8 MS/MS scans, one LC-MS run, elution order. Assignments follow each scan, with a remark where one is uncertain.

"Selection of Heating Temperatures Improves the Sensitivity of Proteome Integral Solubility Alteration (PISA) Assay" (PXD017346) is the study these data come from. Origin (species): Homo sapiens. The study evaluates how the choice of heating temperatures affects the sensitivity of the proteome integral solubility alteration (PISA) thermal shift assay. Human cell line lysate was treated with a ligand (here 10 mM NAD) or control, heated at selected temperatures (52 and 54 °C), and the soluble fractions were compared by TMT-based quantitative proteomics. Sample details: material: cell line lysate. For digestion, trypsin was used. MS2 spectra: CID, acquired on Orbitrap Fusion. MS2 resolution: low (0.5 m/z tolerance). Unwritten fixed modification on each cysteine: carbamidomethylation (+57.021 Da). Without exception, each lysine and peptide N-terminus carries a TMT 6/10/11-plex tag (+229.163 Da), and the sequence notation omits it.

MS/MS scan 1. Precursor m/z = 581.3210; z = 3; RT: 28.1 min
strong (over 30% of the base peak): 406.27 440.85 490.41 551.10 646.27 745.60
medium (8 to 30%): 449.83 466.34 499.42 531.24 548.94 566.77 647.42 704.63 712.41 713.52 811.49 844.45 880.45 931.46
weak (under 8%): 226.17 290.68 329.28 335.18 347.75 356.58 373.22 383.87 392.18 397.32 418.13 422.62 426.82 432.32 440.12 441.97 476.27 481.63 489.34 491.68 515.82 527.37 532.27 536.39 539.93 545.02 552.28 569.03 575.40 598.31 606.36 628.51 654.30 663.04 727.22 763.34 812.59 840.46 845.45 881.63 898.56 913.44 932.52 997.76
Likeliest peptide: VPTANVSVVDLT(-h2o)CR - good
Error: +0.9 ppm; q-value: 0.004; Protein: Glyceraldehyde-3-phosphate dehydrogenase (GAPDH, P04406)
Matched peaks:
b1: 329.28
y2: 335.18
y6^2+: 373.22
b6^2+: 406.27
b7-18^2+: 440.85
b7^2+: 449.83
y8^2+: 466.34
b8-18^2+: 490.41
b8^2+ or a3: 499.42
y9^2+: 515.82
b3: 527.37
y4: 531.24
y4 iso1: 532.27
b9-18^2+: 539.93
b9^2+: 548.94
b4: 598.31
y5: 646.27
y5 iso1: 647.42
b11^2+: 663.04
b12^2+: 704.63
b5: 712.41
y6: 745.60
b6: 811.49
b6 iso1: 812.59
y7: 844.45
y7 iso1: 845.45
b7-18: 880.45
b7-18 iso1: 881.63
b7: 898.56
y8: 931.46
y8 iso1: 932.52

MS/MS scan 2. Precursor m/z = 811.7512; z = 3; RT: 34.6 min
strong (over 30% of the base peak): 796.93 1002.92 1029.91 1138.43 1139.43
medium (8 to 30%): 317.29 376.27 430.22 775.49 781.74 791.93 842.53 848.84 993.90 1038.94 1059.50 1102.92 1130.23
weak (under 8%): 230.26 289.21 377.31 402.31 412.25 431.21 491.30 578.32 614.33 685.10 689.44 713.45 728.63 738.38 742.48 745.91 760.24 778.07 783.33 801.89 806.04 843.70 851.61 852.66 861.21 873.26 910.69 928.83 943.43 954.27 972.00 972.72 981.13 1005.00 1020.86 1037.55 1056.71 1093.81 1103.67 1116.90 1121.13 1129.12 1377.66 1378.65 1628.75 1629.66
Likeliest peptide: no peptide assigned

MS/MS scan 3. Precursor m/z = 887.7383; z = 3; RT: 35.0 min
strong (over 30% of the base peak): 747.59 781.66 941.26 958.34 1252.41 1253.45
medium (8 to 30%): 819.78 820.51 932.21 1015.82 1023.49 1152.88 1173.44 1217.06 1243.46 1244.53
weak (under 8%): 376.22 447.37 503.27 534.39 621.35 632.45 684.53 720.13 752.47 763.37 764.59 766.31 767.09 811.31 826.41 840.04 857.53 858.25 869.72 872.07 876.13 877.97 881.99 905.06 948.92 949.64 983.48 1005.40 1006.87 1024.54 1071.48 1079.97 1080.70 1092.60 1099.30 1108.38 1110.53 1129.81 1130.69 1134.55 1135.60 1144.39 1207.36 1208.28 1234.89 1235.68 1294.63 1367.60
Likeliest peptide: SGEEDFESLASQFSDCSSAK with a sodium ion in place of a proton (+21.982 Da) (unlocalised) - good
Protein: Peptidyl-prolyl cis-trans isomerase NIMA-interacting 1 (PIN1, Q13526)
Matched peaks:
y2: 447.37
y3: 534.39
b4: 632.45
y10^2+: 684.53
y11^2+: 720.13
b5: 747.59
y5-17: 764.59
y5: 781.66
y13^2+ or b13-18^2+: 819.78
b15-18^2+: 932.21
b15^2+: 941.26
y15^2+: 958.34
y16^2+: 1015.82
b7: 1023.49
b7 iso1: 1024.54
b8-18: 1092.60
b8: 1110.53
y8: 1152.88
y19^2+: 1173.44
b10: 1294.63

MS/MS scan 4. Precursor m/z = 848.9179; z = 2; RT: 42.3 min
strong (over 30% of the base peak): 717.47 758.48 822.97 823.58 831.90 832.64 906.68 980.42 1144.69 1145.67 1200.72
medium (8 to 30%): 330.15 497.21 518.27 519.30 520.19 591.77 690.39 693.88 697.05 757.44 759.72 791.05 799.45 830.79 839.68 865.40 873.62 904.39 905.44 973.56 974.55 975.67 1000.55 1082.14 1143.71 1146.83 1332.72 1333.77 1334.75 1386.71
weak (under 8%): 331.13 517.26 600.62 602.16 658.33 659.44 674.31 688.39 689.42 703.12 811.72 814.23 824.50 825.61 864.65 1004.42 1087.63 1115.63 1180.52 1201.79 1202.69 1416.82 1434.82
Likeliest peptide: SAETVDPASLWEY - firm
Error: +1.0 ppm; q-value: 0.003; Protein: Fascin (FSCN1, Q16658); Peptide ends: one end was not made by the enzyme
Matched peaks:
y3: 497.21
b3: 517.26
b5: 717.47
y7: 865.40
y8: 980.42
b8: 1000.55
b9: 1087.63
y10: 1180.52
b10: 1200.72
b10 iso1: 1201.79
b11: 1386.71

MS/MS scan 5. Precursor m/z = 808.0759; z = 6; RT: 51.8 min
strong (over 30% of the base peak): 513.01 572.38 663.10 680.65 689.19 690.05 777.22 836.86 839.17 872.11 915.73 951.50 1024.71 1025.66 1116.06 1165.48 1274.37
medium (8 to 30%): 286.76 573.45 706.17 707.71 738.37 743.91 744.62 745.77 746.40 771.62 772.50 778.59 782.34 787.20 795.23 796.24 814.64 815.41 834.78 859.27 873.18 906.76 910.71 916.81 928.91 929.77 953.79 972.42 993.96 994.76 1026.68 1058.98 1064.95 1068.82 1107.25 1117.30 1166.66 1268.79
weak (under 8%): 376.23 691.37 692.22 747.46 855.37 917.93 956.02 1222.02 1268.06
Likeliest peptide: LQ(deam)AYLEEHAEEEANEEDVLGDETEEEETKPIELPVK - fair; alternatively LQAYLEEHAEEEAN(deam)EEDVLGDETEEEETKPIELPVK - speculative
Protein: SAP domain-containing ribonucleoprotein (SARNP, P82979)
Matched peaks for the first candidate:
y3^2+: 286.76
y1: 376.23
y7^2+: 513.01
y3: 572.38
y3 iso1: 573.45
y8^2+: 691.37
b11^2+: 772.50
y5: 814.64
b12^2+: 836.86
y18^3+: 839.17
y19^3+: 872.11
b14^2+: 929.77
b15^2+: 993.96
y7: 1024.71
y7 iso1: 1025.66
b17^2+: 1116.06
b18^2+: 1165.48
b19^2+: 1222.02

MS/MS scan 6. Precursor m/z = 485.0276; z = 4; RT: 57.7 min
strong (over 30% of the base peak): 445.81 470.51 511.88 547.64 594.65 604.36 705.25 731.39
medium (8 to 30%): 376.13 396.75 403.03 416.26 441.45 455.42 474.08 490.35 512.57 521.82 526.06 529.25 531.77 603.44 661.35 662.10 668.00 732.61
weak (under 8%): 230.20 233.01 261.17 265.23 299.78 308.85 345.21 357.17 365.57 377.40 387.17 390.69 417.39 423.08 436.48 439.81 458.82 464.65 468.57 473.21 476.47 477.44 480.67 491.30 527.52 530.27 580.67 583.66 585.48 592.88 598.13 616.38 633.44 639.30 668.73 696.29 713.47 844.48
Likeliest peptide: none found

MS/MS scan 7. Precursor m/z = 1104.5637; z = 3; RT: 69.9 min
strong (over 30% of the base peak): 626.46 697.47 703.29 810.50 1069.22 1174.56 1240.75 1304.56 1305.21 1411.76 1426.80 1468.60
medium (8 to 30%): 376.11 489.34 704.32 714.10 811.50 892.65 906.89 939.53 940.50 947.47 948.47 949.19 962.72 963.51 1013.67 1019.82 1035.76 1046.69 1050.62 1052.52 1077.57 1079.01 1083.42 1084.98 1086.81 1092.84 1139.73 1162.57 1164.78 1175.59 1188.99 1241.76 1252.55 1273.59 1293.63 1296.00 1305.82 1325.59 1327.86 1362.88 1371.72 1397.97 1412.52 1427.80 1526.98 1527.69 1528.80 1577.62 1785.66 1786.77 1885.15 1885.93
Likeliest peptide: MNLDPFSQYSDEEVWTSLELAHLK picked at isotope +1 - firm
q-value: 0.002; Protein: Multidrug resistance-associated protein 1 (ABCC1, P33527)
Matched peaks:
y1: 376.11
y2: 489.34
y3: 626.46
y4: 697.47
b4: 703.29
b4 iso1: 704.32
y10^2+: 714.10
y5: 810.50
y5 iso1: 811.50
y13^2+: 892.65
y6: 939.53
y6 iso1: 940.50
b6: 947.47
b6 iso1: 948.47
y7: 1052.52
b16-18^2+: 1077.57
b16^2+: 1086.81
y8: 1139.73
b8: 1162.57
y9: 1240.75
y9 iso1: 1241.76
y20^2+: 1304.56
b9: 1325.59
b22^2+: 1411.76
y10: 1426.80
y10 iso1: 1427.80
b23^2+: 1468.60
b11: 1527.69
b13: 1785.66
b13 iso1: 1786.77

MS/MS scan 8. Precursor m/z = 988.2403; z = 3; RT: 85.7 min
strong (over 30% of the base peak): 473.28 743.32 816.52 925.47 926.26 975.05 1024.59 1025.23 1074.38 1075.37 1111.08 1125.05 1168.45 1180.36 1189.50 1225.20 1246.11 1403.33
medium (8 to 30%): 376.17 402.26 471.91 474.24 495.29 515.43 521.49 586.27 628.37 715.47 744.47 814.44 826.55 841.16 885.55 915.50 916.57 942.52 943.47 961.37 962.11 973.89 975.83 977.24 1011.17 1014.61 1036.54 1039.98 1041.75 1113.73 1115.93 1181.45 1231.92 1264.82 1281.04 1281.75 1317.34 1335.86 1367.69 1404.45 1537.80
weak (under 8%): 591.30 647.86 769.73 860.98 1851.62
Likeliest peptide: TALLDAAGVASLLTTAEVVVTEIPK with a sodium ion in place of a proton (+21.982 Da) (unlocalised) - good
Protein: 60 kDa heat shock protein, mitochondrial (HSPD1, P10809)
Matched peaks:
y1: 376.17
b2: 402.26
b8^2+: 471.91
y2: 473.28
y2 iso1: 474.24
b3: 515.43
b9^2+: 521.49
y3: 586.27
b11-18^2+: 591.30
b4: 628.37
b12-18^2+: 647.86
y4: 715.47
b5: 743.32
b5 iso1: 744.47
y12^2+: 769.73
b6: 814.44
y5: 816.52
b16-18^2+: 841.16
b7: 885.55
y6: 915.50
y6 iso1: 916.57
b17^2+: 925.47
y15^2+: 926.26
b8: 942.52
b8 iso1: 943.47
y16^2+: 961.37
b18^2+: 975.05
y17^2+: 1011.17
y7: 1014.61
b19^2+: 1024.59
y18^2+: 1039.98
b20^2+: 1074.38
y19^2+: 1075.37
y20^2+: 1111.08
y8: 1113.73
b21^2+: 1125.05
y21^2+: 1168.45
b22-18^2+: 1180.36
b22^2+: 1189.50
b23^2+: 1246.11
y9: 1264.82
y23^2+: 1281.04
y10: 1335.86
y12: 1537.80